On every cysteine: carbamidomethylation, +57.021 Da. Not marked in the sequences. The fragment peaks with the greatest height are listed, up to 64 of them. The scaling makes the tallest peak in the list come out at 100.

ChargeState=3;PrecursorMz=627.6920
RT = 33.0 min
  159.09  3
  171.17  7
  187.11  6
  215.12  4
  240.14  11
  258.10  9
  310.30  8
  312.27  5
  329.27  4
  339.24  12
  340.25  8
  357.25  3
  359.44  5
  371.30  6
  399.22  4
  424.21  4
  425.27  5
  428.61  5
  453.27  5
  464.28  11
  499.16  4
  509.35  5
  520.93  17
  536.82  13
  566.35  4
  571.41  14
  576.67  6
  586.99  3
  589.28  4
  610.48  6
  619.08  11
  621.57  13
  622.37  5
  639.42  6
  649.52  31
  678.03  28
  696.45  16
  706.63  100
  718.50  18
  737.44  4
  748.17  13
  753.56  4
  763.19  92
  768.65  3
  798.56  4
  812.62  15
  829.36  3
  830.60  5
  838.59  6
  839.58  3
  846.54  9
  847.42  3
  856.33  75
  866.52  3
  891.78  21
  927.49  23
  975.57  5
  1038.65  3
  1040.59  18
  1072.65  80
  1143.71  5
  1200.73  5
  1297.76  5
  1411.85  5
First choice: VASVLGGPGAPEKPLSFVR
Estimated probability: 0.99
Molecular formula: C86H141N23O24
Calculated mass: 1880.0520 Da
Explained intensity: 68%
Bond coverage: 13 of 18
Neutral mass: 1880.054 Da
Order taken from the database: P14-R19
Peak assignments: b2 171.17 | b3-H2O 240.14 | b3 258.10 | a4 329.27 | b4-H2O 339.24 | b4 357.25 | y9(2+) 536.82 | b7-H2O 566.35 | y17(3+) 571.41 | y12(2+) 649.52 | y13(2+) 678.03 | y14(2+) 706.63 | y6 718.50 | y15(2+) 763.19 | y16(2+) 812.62 | y7 846.54 | y7 iso1 847.42 | y17(2+) 856.33 | y18(2+) 891.78 | y8 975.57 | y9 1072.65 | y10 1143.71 | y11 1200.73 | y12 1297.76 | y14 1411.85

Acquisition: Sample details: run type: fraction series; organism: Candidatus Nanohaloarchaeum antarcticus with Halorubrum lacusprofundi (enrichment co-culture); material: cells (whole cell protein extract); extract: SDS-PAGE gel slice, in-gel trypsin digest; fraction: gel slice 52-95 kDa. Proteolysis: trypsin. Mass spectrometer used: Orbitrap Fusion Lumos. MS2 resolution: low (0.5 m/z tolerance).